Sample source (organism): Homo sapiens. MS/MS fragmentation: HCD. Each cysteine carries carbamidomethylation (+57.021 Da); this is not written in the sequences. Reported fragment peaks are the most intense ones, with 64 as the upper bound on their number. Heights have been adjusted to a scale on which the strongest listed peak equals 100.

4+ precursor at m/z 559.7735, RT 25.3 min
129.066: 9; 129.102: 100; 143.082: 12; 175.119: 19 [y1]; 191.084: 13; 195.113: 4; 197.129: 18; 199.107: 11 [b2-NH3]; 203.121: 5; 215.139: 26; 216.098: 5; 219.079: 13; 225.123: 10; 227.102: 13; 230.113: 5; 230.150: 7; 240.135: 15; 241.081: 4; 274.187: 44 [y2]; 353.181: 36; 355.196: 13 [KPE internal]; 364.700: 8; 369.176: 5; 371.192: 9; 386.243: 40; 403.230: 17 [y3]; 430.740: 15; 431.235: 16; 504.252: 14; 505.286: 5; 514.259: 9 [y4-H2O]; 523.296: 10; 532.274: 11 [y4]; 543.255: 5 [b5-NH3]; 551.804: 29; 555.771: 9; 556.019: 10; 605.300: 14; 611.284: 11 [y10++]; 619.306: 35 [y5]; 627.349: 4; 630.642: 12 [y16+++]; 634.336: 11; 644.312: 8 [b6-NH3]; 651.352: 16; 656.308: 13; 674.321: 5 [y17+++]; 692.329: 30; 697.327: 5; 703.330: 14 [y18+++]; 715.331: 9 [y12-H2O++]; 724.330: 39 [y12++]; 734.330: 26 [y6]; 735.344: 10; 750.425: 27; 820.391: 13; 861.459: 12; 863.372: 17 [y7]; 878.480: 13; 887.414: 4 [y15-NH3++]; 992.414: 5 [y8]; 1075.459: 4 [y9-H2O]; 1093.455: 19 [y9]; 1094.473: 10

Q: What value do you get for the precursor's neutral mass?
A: The expression (m/z − 1.00728) × 4 evaluates to 2235.065 Da.

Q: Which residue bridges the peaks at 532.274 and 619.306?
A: The distance between the peaks is 87.032, which fits the residue mass of serine (S), 87.032.

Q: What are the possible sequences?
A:
- KSMVNTKPEKTEEDSEEVR - 99%